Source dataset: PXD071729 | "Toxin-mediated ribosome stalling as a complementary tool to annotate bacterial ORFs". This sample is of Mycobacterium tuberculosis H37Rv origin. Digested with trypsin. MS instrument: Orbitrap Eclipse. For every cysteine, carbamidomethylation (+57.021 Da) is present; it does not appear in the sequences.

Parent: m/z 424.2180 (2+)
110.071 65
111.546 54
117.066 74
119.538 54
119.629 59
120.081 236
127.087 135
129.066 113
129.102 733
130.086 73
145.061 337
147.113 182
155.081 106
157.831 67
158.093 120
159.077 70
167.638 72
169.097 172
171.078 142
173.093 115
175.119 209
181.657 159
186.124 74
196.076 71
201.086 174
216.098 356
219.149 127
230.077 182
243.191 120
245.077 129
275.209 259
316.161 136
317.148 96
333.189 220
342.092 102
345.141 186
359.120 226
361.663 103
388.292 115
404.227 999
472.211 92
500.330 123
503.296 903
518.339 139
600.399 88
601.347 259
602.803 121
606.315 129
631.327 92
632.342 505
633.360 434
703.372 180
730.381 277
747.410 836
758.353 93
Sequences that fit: {"SGAEVATGR": 0.99}
Modifications: none | Chemical formula: C33H58N12O14 | Error: +2.2 ppm | Backbone bonds with an ion: 6 of 8 | Protein: Peptidyl-tRNA hydrolase (pth, P9WHN7) | Protein positions: 46-54 | Order not fixed by the main ion series: S1-G2, T7-G8
Annotation:
- a(2), 117.066
- b(2), 145.061
- y(1)-NH3, 158.093
- y(1), 175.119
- b(3), 216.098
- y(3)-NH3, 316.161
- a(4), 317.148
- y(3), 333.189
- b(4), 345.141
- y(4), 404.227
- y(5), 503.296
- y(6), 632.342
- y(7), 703.372